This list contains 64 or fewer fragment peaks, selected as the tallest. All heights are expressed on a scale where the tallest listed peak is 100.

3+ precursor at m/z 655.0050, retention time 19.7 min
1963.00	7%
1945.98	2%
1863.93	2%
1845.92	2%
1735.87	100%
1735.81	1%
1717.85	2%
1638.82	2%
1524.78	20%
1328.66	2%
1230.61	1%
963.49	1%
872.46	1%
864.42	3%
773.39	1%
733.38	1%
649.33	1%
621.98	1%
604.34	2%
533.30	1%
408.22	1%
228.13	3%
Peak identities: y(5) 533.30, y(6) +A 604.34, y(7) +E 733.38, y(8) +M 864.42, y(9) +V 963.49, y(12) +VEH 1328.66, y(14) +PV 1524.78, y(15) +N 1638.82, y(16) +P 1735.87, y(17) +Q 1863.93, y(17)+++ 621.98, b(2) +VQ 228.13, b(16) 1717.85, y(17)-H2O 1845.92, precursor-NH3+++ 649.33, precursor 1963.00, int. PNPV 408.22
Candidate sequences:
- VQPNPVVEHVMEASSLAR (high)
Molecular formula: C84H139N25O27S | Precursor mass error: -3.1 ppm | Backbone bonds with an ion: 11 of 17 | Protein: Iron-containing alcohol dehydrogenase (Amuc_1911, B2UNK9) | Residues: 68-85 | Measured neutral mass: 1961.993 Da

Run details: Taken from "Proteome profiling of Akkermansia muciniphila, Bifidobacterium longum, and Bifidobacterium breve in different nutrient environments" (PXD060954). The sample comes from Akkermansia muciniphila ATCC BAA-835. The sample: strain: ATCC BAA-835; treatment: monoculture; medium: BHI base medium; material: cell pellet; time: 24 h. The digestion used trypsin. Instrument of acquisition: timsTOF Pro.